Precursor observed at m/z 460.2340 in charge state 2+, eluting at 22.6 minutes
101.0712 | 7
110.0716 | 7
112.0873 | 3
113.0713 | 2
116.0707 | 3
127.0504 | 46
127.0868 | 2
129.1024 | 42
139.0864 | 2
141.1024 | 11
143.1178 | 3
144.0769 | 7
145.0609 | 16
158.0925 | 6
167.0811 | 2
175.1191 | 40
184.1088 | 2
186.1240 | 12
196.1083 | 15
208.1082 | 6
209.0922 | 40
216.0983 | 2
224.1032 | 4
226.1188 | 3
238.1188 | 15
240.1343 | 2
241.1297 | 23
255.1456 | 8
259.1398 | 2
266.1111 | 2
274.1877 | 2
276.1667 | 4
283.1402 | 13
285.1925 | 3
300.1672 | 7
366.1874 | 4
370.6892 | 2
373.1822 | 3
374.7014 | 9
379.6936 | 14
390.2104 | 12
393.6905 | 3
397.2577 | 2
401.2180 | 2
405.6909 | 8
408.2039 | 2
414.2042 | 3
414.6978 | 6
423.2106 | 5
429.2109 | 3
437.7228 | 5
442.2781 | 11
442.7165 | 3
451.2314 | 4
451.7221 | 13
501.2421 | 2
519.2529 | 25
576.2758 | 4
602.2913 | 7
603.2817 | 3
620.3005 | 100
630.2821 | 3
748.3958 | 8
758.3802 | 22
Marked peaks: 175.12 y1 | 276.17 y2 | 390.21 y3 | 519.25 y4 | 620.30 y5 | 748.40 y6 | 374.70 y6^2+ | 300.17 b2 | 401.22 b3 | 373.18 b6^2+ | 158.09 y1-NH3 | 259.14 y2-NH3 | 501.24 y4-H2O | 602.29 y5-H2O | 366.19 y6-NH3^2+ | 283.14 b2-NH3 | 144.08 a1 | 451.23 prec-H2O^2+ | 451.72 prec-NH3^2+ | 216.10 internal-NT | 112.09 imm R-NH3
Candidates:
* (cam)-NKTENTR - fairly high, 85%
Theoretical neutral mass: 918.4519 Da
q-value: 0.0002
Species: Homo sapiens
Neutral mass: 918.453 Da

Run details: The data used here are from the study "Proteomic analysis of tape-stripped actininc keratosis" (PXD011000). Sample source (organism): Homo sapiens. Tape-stripped stratum corneum; RapiGest extraction with sonication and heating, TCEP reduction, iodoacetamide alkylation, trypsin digestion, Oasis HLB desalting; label-free LC-MS/MS on Q Exactive. Conditions of this sample: material: skin stratum corneum (tape strip); clinical group: actinic keratosis lesion. Enzyme used for proteolysis: trypsin. Instrument and fragmentation method: Q Exactive, HCD.